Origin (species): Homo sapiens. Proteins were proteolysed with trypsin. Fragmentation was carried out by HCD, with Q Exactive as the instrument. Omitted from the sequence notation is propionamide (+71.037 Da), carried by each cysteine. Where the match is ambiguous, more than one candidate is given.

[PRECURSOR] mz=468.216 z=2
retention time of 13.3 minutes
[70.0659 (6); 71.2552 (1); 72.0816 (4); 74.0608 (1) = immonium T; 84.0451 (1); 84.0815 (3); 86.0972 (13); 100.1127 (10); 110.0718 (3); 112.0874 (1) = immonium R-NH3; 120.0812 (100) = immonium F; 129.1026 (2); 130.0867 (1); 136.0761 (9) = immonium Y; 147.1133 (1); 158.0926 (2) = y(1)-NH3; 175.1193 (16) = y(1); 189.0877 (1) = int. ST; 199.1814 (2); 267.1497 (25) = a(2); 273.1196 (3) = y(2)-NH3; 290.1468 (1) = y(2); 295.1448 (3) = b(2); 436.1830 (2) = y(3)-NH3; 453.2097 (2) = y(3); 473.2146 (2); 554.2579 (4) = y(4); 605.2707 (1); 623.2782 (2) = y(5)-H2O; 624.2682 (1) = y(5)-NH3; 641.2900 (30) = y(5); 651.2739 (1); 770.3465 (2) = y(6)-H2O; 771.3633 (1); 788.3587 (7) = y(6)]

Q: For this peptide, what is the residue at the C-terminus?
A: R (arginine).

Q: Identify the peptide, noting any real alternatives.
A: FFSTYDR (confidence 0.99)

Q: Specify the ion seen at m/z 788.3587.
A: For m/z 788.3587, the assignment is y(6): the last 6 residues (FSTYDR), charge 1+.

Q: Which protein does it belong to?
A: Fibrinogen beta chain (FGB, P02675), residues 404 to 410.

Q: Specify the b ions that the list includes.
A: b2.

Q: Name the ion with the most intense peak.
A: The peak at m/z 120.0812 belongs to immonium F, i.e. the immonium ion of phenylalanine.